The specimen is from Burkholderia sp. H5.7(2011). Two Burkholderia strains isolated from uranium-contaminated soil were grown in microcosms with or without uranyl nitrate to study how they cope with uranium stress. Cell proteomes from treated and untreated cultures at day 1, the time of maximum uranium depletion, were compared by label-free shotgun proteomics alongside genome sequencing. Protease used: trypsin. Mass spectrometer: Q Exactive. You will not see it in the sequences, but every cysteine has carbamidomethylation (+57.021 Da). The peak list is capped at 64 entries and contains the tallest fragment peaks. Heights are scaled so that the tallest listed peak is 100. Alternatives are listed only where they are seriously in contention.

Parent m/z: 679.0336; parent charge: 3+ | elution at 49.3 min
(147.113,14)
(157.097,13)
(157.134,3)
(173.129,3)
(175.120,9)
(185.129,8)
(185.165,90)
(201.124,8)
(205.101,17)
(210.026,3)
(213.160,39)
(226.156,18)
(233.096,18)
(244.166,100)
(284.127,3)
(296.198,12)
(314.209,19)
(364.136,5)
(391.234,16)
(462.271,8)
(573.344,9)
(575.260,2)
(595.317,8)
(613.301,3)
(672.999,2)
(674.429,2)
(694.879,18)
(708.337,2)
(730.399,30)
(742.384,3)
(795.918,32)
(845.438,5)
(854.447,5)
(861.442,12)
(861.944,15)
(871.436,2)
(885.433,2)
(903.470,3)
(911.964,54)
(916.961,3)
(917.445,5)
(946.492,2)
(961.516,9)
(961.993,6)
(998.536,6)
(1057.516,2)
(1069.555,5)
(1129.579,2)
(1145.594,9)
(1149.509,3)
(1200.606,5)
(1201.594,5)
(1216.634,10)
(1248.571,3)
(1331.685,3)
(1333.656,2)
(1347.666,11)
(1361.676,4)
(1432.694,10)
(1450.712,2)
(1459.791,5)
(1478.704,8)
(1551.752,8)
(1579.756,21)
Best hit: IVTMMAGADSIRDVIAFPK (0.99)
Modified residues: none | Theoretical neutral mass: 2034.0642 Da | Bond coverage: 11 of 18 | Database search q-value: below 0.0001
Fragment matches: 244.166 [y2], 185.165 [a2], 911.964 [y17++], 213.160 [b2], 795.918 [y15++], 730.399 [y14++], 314.209 [b3], 226.156 [y2-H2O], 233.096 [int(TM)], 694.879 [y13++], 205.101 [int(TM-CO)], 391.234 [y3], 861.944 [y16++ isotope], 147.113 [y1], 861.442 [y16++], 296.198 [b3-H2O], 573.344 [y10++], 201.124 [int(VT)], 462.271 [y4], 185.129 [int(IA)], 1459.791 [y14], 364.136 [int(TMM)], 157.134 [int(IA-CO)], 173.129 [int(VT-CO)], 674.429 [y6]